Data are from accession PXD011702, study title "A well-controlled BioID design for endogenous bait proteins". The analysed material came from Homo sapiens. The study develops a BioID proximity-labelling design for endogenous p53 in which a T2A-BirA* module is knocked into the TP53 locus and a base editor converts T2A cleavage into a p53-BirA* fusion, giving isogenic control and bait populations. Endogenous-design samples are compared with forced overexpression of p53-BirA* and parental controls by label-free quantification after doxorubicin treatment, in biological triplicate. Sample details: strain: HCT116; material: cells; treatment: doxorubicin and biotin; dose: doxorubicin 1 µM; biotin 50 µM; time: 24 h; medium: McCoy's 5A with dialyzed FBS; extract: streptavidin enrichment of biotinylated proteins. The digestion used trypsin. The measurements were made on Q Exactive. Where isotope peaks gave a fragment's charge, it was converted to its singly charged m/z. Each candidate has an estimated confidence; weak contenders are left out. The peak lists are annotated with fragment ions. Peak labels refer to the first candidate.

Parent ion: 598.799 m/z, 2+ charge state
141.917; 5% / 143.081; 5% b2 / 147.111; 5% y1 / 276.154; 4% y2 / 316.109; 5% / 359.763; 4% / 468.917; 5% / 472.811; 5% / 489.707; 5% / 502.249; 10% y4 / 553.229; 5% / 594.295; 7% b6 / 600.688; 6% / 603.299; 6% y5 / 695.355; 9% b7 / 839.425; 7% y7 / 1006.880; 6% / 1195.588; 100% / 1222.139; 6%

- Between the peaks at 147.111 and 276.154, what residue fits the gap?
  A residue mass of 129.043, that of glutamate (E), matches the observed gap of 129.043.

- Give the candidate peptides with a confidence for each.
  AATNHVTPEEK
Estimated probability: 0.99
Could also be: none

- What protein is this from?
  Homologous-pairing protein 2 homolog (PSMC3IP, Q9P2W1), residues 149 to 159.

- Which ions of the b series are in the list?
  b2, b6 and b7.

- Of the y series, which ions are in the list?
  y1, y2, y4, y5 and y7.

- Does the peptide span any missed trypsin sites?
  Missed sites: 0.